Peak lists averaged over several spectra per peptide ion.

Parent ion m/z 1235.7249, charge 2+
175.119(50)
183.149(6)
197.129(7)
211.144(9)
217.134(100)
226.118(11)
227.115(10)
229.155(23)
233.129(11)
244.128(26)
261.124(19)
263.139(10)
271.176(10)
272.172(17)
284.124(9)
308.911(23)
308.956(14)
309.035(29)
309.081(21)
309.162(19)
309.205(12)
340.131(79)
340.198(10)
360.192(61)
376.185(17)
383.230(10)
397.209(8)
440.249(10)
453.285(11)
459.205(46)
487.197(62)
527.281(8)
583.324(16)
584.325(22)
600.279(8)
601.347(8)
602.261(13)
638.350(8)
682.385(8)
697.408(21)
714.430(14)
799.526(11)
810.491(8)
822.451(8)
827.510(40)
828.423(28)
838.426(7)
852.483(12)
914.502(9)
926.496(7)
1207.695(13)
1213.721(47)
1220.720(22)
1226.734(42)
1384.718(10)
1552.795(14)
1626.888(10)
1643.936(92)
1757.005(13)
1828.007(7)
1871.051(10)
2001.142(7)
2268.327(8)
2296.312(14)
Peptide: SRIIMLIPTGTSVGLTSVSLGVIR (low, 60%)
Fragment assignments: 175.119 (y1); 1643.936 (y17); 822.451 (y17(2+)); 1757.005 (y18); 2001.142 (y20); 601.347 (b5); 714.430 (b6); 827.510 (b7); 2296.312 (b23); 271.176 (y2-NH3); 1626.888 (y17-NH3); 227.115 (b2-NH3); 340.198 (b3-NH3); 453.285 (b4-NH3); 583.324 (b5-H2O); 584.325 (b5-NH3); 697.408 (b6-NH3); 810.491 (b7-NH3); 799.526 (a7); 2268.327 (a23); 1226.734 (precursor-H2O(2+)); 226.118 (int. SVG-H2O); 244.128 (int. SVG)

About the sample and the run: The sample derives from Escherichia coli. The method of fragmentation was HCD.